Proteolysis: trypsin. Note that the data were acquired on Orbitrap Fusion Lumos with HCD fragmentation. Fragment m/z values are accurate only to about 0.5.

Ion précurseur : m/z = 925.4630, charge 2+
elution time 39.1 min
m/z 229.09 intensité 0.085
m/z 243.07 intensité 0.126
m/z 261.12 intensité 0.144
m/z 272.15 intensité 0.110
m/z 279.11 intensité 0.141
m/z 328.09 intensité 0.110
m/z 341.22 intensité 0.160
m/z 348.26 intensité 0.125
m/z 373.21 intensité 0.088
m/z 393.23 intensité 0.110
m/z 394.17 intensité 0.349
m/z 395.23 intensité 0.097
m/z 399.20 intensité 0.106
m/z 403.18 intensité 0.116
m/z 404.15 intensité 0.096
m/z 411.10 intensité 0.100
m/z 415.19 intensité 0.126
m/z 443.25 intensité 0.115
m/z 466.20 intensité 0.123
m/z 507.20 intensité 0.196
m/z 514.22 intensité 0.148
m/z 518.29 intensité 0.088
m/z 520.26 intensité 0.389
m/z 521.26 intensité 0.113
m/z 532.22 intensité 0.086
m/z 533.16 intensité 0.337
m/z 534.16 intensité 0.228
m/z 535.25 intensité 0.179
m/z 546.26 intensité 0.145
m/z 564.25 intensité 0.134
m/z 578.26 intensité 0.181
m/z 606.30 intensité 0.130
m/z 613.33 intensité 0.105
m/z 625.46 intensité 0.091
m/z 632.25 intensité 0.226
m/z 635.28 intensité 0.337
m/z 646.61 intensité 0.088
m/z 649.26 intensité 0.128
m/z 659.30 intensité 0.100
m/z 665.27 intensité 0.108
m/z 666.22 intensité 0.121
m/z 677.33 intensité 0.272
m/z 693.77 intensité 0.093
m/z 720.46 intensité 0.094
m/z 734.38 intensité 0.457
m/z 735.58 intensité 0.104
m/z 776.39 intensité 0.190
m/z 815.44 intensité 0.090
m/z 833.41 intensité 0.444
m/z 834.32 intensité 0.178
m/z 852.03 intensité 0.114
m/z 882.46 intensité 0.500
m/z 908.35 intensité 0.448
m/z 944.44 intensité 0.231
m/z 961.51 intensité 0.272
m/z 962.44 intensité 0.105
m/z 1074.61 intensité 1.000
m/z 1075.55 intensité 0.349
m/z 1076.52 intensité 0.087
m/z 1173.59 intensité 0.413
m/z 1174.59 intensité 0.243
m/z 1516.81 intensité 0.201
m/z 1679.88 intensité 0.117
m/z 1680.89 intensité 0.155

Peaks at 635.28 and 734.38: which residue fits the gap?
The residue matching the gap of 99.10 is valine (V), residue mass 99.07.

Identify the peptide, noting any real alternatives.
AVYDDLVIQVVDGDSNK - very high, 99%

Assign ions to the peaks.
| m/z | ion |
|---|---|
| 261.12 | y2 |
| 348.26 | y3 |
| 520.26 | y5 |
| 635.28 | y6 |
| 734.38 | y7 |
| 833.41 | y8 |
| 961.51 | y9 |
| 1074.61 | y10 |
| 1173.59 | y11 |
| 1516.81 | y14 |
| 1679.88 | y15 |
| 564.25 | b5 |
| 677.33 | b6 |
| 776.39 | b7 |
| 243.07 | y2-H2O |
| 815.44 | y8-H2O |
| 944.44 | y9-NH3 |
| 546.26 | b5-H2O |
| 659.30 | b6-H2O |
| 649.26 | a6 |
| 521.26 | y5 iso1 |
| 834.32 | y8 iso1 |
| 962.44 | y9 iso1 |
| 1075.55 | y10 iso1 |
| 1174.59 | y11 iso1 |

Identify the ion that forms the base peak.
The annotation at m/z 1074.61 is y10, which stands for the last 10 residues (IQVVDGDSNK), charge 1+.